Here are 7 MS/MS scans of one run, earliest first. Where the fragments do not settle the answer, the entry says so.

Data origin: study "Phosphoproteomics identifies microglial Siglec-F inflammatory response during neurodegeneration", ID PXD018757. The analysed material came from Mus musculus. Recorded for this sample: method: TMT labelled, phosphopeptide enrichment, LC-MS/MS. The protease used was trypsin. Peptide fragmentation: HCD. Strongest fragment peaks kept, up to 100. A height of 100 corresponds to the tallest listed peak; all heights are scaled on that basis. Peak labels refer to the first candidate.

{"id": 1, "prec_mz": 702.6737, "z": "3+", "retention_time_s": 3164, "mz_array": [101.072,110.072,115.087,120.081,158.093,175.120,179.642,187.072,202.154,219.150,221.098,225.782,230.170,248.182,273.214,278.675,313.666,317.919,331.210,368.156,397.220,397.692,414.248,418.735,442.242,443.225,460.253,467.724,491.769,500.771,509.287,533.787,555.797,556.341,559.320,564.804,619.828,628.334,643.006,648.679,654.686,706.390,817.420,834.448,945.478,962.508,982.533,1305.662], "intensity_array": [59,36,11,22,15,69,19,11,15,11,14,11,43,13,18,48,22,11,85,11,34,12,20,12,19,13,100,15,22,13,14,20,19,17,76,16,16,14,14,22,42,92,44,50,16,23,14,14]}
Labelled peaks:
mz,ion
175.120,y1
331.210,y3
460.253,y4
559.320,y5
706.390,y6
834.448,y7
962.508,y8
1305.662,y12
158.093,y1-17
442.242,y4-18
443.225,y4-17
945.478,y8-17
556.341,b3-98
278.675,b3-98^2
817.420,b6-98
187.072,internal-EG
101.072,imm(Q)
120.081,imm(F)
230.170,intact tag
First choice: [+229.1629]-RTS[+79.9663]M[+15.9949]GGTQQQFVEGVR 80%; [+229.1629]-RT[+79.9663]SM[+15.9949]GGTQQQFVEGVR 20%
The site of the modification is ambiguous.
Taxon: Mus musculus | Precursor neutral mass: 2104.999 Da

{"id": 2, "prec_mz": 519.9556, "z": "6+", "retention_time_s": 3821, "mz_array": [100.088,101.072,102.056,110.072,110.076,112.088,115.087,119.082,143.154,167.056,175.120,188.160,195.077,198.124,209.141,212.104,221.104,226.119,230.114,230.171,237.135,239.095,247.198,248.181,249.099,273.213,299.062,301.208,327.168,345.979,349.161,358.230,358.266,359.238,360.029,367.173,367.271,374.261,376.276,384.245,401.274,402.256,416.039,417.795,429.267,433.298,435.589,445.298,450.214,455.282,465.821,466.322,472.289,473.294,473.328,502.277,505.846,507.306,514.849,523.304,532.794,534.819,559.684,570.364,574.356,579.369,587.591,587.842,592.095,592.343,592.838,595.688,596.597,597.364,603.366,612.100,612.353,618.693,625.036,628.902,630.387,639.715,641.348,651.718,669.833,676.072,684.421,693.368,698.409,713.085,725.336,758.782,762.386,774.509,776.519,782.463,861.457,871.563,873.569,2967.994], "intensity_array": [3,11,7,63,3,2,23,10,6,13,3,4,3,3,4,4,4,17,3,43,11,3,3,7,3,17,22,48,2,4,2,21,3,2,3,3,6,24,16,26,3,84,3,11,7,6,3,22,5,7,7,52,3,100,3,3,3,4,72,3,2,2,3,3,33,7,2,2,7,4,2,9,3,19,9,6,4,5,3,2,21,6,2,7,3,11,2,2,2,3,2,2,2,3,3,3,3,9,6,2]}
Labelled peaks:
mz,ion
376.276,y1
367.271,y2^2
417.795,y3^2
466.322,y4^2
514.849,y5^2
579.369,y6^2
628.902,y7^2
595.688,y11^3
301.208,b1
402.256,b2
473.294,b3
698.409,b5
532.794,b8^2
358.266,y1-18
505.846,y5-18^2
570.364,y6-18^2
684.421,y8-17^2
384.245,b2-18
455.282,b3-18
273.213,a1
374.261,a2
445.298,a3
198.124,internal-PQ-28
209.141,internal-HV-28
212.104,internal-QT-18
226.119,internal-PQ
230.114,internal-QT
237.135,internal-HV
327.168,internal-PQT
349.161,internal-TQH-18
367.173,internal-TQH
101.072,imm(Q)
102.056,imm(E)
110.072,imm(H)
112.088,imm(R-17)
230.171,intact tag
First choice: [+229.1629]-ATAPQTQHVS[+79.9663]PM[+15.9949]RQVEPPTK[+229.1629]K[+229.1629] 95%; [+229.1629]-ATAPQT[+79.9663]QHVSPM[+15.9949]RQVEPPTK[+229.1629]K[+229.1629] 5%
The site of the modification is ambiguous.
PTMs: a TMT 6/10/11-plex tag on the N-terminus, phosphorylation on S10, oxidation on M12, a TMT 6/10/11-plex tag on K20 and a TMT 6/10/11-plex tag on K21 | Taxon: Mus musculus | Precursor neutral mass: 3113.690 Da | Order taken from the database: P4-Q5, T6-H8, V9-S10, P11-Q14

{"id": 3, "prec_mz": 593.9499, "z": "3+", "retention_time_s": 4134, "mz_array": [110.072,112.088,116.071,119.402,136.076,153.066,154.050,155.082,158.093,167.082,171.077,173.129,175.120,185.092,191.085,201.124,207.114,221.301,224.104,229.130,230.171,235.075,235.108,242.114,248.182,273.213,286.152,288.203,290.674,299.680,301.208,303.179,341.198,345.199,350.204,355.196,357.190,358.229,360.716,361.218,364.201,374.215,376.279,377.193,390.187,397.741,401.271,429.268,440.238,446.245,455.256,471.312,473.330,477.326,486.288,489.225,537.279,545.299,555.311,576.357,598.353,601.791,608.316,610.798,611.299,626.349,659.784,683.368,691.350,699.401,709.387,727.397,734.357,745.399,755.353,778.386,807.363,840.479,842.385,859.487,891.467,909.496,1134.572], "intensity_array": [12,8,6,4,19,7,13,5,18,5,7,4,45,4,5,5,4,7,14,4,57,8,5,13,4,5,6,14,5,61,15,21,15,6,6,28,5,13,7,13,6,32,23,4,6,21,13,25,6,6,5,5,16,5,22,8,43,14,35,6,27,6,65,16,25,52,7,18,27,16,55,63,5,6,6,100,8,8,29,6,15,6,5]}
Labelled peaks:
mz,ion
175.120,y1
303.179,y3
374.215,y4
537.279,y5
608.316,y6
755.353,y7
842.385,y8
301.208,b1
358.229,b2
429.268,b3
486.288,b4
158.093,y1-17
229.130,y2-17
286.152,y3-17
357.190,y4-17
691.350,y7-64
778.386,y8-64
891.467,y9-64
555.311,b5-98
626.349,b6-98
727.397,b7-98
807.363,b7-18
840.479,b8-98
273.213,a1
401.271,a3
173.129,internal-LS-28
201.124,internal-LS
207.114,internal-AY-28
235.075,internal-SM[+15.9949]
235.108,internal-AY
112.088,imm(R-17)
136.076,imm(Y)
230.171,intact tag
First choice: [+229.1629]-AGAGS[+79.9663]ATLSM[+15.9949]AYAGAR 95%
PTMs: a TMT 6/10/11-plex tag on the N-terminus, phosphorylation on S5 and oxidation on M10 | Taxon: Mus musculus | Precursor neutral mass: 1778.828 Da | Order taken from the database: S5-L8, G14-A15

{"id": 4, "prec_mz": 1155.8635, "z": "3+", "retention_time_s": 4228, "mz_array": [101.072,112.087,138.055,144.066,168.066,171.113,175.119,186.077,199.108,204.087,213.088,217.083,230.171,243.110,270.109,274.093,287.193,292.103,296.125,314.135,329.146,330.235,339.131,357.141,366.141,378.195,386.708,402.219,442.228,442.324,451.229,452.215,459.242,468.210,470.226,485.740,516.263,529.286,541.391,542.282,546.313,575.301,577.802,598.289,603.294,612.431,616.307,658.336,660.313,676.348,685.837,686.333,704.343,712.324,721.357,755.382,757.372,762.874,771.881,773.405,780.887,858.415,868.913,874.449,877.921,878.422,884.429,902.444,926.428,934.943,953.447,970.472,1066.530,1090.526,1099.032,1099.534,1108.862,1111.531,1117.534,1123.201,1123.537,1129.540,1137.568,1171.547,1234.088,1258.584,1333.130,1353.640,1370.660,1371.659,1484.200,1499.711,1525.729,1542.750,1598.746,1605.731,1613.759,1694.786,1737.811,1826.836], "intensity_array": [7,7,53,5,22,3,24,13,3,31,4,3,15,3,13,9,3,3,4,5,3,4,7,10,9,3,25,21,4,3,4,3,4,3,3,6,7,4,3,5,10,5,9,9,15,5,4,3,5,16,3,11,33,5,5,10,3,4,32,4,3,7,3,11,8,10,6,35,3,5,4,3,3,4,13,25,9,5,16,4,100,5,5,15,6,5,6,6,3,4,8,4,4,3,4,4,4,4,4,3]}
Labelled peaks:
mz,ion
175.119,y1
546.313,y4
386.708,y6^2
451.229,y7^2
287.193,b1
402.219,b2
459.242,b3
516.263,b4
603.294,b5
704.343,b6
902.444,b8
1171.547,b11
1258.584,b12
1371.659,b13
1499.711,b14
1613.759,b15
529.286,y4-17
755.382,y6-17
378.195,y6-17^2
442.228,y7-18^2
970.472,y8-98
485.740,y8-98^2
542.282,y9-98^2
577.802,y10-98^2
1370.660,y12-98
685.837,y12-98^2
721.357,y13-98^2
1542.750,y14-98
771.881,y14-98^2
877.921,y16-98^2
934.943,y17-98^2
1099.032,y20-98^2
686.333,b6-18
884.429,b8-18
1353.640,b13-18
575.301,a5
676.348,a6
874.449,a8
1123.201,p-98^3
270.109,internal-PGD
296.125,internal-PDT-18
314.135,internal-PDT
357.141,internal-PGDS
468.210,internal-PTPGD
470.226,internal-PGDSL
598.289,internal-PGDSLQ
101.072,imm(Q)
112.087,imm(R-17)
230.171,intact tag
878.422,y16-98^2 iso1
1099.534,y20-98^2 iso1
First choice: [+229.1629]-GDGGSTPTPGDSLQNPDTASEALS[+79.9663]EPESQRR 99%
PTMs: a TMT 6/10/11-plex tag on the N-terminus and phosphorylation on S24 | Taxon: Mus musculus | Precursor neutral mass: 3464.569 Da | Order taken from the database: P7-T8, P9-D11, P16-S24, P26-E27, S28-R30

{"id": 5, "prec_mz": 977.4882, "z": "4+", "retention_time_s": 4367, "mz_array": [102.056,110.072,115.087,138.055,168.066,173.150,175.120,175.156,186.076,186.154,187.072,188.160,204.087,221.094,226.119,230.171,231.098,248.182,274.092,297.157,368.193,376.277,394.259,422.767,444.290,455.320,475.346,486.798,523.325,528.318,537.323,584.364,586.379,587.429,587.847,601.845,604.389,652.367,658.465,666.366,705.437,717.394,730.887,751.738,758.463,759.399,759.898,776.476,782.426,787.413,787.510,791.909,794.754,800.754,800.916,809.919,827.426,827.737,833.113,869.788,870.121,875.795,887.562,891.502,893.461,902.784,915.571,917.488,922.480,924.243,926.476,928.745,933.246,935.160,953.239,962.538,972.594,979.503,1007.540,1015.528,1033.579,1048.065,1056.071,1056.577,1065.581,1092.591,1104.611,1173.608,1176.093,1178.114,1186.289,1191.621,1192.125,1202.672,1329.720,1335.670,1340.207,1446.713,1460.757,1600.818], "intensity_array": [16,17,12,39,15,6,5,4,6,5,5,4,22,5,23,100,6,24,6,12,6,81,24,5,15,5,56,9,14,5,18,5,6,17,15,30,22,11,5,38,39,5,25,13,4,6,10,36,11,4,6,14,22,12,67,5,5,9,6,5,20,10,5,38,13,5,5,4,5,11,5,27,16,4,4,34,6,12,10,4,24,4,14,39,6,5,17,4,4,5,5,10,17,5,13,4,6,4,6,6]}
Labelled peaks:
mz,ion
376.277,y1
475.346,y2
604.389,y3
705.437,y4
776.476,y5
891.502,y6
962.538,y7
1033.579,y8
1104.611,y9
1329.720,y11
587.429,b1
658.465,b2
787.510,b3
394.259,b3^2
422.767,b4^2
915.571,b5
972.594,b6
486.798,b6^2
537.323,b7^2
1202.672,b8
601.845,b8^2
666.366,b9^2
1460.757,b10
730.887,b10^2
759.399,b11^2
586.379,y3-18
758.463,y5-18
1007.540,y15-98^2
1056.071,y16-98^2
528.318,b7-18^2
1600.818,b12-98
800.916,b12-98^2
1092.591,b15-98^2
1176.093,b16-98^2
187.072,internal-EG
226.119,internal-PQ
231.098,internal-TE
297.157,internal-PQA
368.193,internal-PQAA
455.320,internal-PK[+229.1629]
584.364,internal-PK[+229.1629]E
102.056,imm(E)
230.171,intact tag
759.898,b11^2 iso1
First choice: [+229.1629]-K[+229.1629]AEGAGTEEEGT[+79.9663]PK[+229.1629]ES[+79.9663]EPQAAADATEVK[+229.1629] 99%
PTMs: a TMT 6/10/11-plex tag on the N-terminus, a TMT 6/10/11-plex tag on K1, phosphorylation on T12, a TMT 6/10/11-plex tag on K14, phosphorylation on S16 and a TMT 6/10/11-plex tag on K28 | Taxon: Mus musculus | Precursor neutral mass: 3905.924 Da | Order taken from the database: T12-E17, P18-Q19

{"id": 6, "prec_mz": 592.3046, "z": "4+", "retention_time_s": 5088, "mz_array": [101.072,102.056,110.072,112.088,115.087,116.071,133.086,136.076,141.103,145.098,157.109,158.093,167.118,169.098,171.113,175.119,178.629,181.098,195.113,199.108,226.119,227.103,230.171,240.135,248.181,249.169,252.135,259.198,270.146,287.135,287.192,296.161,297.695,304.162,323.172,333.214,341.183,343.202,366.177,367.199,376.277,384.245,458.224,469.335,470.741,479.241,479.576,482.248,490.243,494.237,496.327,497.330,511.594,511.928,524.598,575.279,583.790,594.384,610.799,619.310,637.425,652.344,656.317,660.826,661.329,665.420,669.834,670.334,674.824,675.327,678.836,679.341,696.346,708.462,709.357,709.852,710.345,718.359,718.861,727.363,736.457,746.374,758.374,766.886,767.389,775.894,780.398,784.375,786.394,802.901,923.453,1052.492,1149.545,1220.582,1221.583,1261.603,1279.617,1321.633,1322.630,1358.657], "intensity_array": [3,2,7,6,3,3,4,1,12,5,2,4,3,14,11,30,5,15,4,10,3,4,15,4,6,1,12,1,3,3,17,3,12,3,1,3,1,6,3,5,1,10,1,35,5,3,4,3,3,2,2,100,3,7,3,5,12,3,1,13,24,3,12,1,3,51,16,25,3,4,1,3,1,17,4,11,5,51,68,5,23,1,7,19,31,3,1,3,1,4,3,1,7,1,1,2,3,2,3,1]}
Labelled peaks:
mz,ion
175.119,y1
304.162,y2
490.243,y3
287.192,b1
384.245,b2
497.330,b3
594.384,b4
665.420,b5
736.457,b6
157.109,y1-18
158.093,y1-17
287.135,y2-17
656.317,y5-98
784.375,y6-98
470.741,y7-98^2
583.790,y9-98^2
619.310,y10-98^2
669.834,y11-98^2
718.359,y12-98^2
766.886,y13-98^2
259.198,a1
469.335,a3
637.425,a5
708.462,a6
141.103,internal-PA-28
167.118,internal-PP-28
169.098,internal-PA
171.113,internal-PT-28
181.098,internal-PT-18
195.113,internal-PP
199.108,internal-PT
226.119,internal-QP
227.103,internal-PE
240.135,internal-PAA
252.135,internal-PTA-18
270.146,internal-PTA
296.161,internal-PPT
367.199,internal-APPT
652.344,internal-PTAPER
101.072,imm(Q)
102.056,imm(E)
112.088,imm(R-17)
230.171,intact tag
670.334,y11-98^2 iso1
718.861,y12-98^2 iso1
767.389,y13-98^2 iso1
First choice: [+229.1629]-GPLPAAPPTAPERQPS[+79.9663]WER 99%
PTMs: a TMT 6/10/11-plex tag on the N-terminus and phosphorylation on S16 | Taxon: Mus musculus | Precursor neutral mass: 2365.189 Da | Order taken from the database: P7-S16

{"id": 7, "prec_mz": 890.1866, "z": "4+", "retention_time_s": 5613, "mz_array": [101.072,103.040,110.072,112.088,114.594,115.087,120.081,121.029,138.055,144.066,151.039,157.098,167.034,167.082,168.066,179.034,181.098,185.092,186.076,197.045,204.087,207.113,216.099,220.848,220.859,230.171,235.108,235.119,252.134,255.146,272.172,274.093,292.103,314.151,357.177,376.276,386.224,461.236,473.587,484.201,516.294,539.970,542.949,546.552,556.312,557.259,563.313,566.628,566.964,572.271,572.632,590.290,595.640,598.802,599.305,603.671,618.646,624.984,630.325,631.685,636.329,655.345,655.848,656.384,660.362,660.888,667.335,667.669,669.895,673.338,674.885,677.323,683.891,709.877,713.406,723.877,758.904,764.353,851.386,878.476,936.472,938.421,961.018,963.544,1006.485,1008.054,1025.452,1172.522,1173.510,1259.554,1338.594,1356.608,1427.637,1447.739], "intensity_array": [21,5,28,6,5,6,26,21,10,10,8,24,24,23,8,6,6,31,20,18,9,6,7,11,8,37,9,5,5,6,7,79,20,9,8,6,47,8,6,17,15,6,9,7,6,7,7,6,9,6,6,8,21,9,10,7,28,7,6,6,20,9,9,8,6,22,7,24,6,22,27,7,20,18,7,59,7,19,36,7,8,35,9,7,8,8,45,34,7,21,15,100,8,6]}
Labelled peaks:
mz,ion
272.172,y2
252.134,y5^2
590.290,y6
677.323,y7
764.353,y8
851.386,y9
938.421,y10
1025.452,y11
1172.522,y12
1259.554,y13
1356.608,y14
1427.637,y15
484.201,b2
598.802,b6^2
655.345,b7^2
723.877,b8^2
572.632,b11^3
673.338,b14^3
255.146,y2-17
1338.594,y14-18
386.224,b2-98
674.885,b8-98^2
936.472,b13-18^2
157.098,internal-SP-28
167.082,internal-SP-18
185.092,internal-SP
207.113,internal-SF-28
216.099,internal-SQ
235.108,internal-SF
235.119,internal-HP
357.177,internal-PTAS
572.271,internal-PTASSQ
713.406,internal-PK[+229.1629]EE
963.544,internal-PK[+229.1629]EELH
101.072,imm(Q)
110.072,imm(H)
112.088,imm(R-17)
120.081,imm(F)
230.171,intact tag
599.305,b6^2 iso1
655.848,b7^2 iso1
First choice: [+229.1629]-S[+79.9663]SPK[+229.1629]EELHPTASSQLAPSFSSSSSSSSGPR 65%; [+229.1629]-SS[+79.9663]PK[+229.1629]EELHPTASSQLAPSFSSSSSSSSGPR 35%
The site of the modification is ambiguous.
Taxon: Mus musculus | Precursor neutral mass: 3556.717 Da